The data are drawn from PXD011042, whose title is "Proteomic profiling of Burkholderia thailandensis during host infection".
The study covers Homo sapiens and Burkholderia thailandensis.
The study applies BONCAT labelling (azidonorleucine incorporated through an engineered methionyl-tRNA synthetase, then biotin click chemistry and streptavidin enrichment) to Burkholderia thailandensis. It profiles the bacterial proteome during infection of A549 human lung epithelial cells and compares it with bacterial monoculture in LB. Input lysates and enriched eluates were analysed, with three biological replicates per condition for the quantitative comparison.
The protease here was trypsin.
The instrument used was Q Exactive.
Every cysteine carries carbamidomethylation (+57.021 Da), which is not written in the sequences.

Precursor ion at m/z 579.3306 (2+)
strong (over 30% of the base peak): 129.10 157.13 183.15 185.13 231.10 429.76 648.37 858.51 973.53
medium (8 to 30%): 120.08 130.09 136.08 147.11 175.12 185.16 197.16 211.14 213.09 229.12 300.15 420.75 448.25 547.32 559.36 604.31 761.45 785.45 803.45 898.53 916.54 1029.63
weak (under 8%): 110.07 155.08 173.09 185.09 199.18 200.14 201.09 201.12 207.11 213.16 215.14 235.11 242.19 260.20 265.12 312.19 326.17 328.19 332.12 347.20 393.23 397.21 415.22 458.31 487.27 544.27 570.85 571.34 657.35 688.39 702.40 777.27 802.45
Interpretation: ALDPITVTATR (near certain)
Mods: none; Theoretical neutral mass: 1156.6452 Da; Share of listed intensity explained: 60%; Bonds covered: 8 of 10; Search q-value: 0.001; Protein: TonB-dependent hemoglobin/transferrin/lactoferrin receptor family protein (C7S16_5320, A0AAW9CPE5); Stretches of unproven order: A1-L2, A9-T10
Marked peaks:
m/z 155.08: int(TA-H2O)
m/z 157.13: a2
m/z 173.09: int(TA)
m/z 175.12: y1
m/z 183.15: int(PI-CO)
m/z 185.09: int(DP-CO)
m/z 185.13: b2
m/z 201.12: int(TV)
m/z 211.14: int(PI)
m/z 213.09: int(DP)
m/z 215.14: int(IT)
m/z 229.12: int(LD)
m/z 300.15: b3
m/z 312.19: int(PIT)
m/z 326.17: int(LDP)
m/z 347.20: y3
m/z 397.21: b4
m/z 420.75: y8-H2O^2+
m/z 429.76: y8^2+
m/z 448.25: y4
m/z 487.27: y9^2+
m/z 547.32: y5
m/z 648.37: y6
m/z 761.45: y7
m/z 858.51: y8
m/z 973.53: y9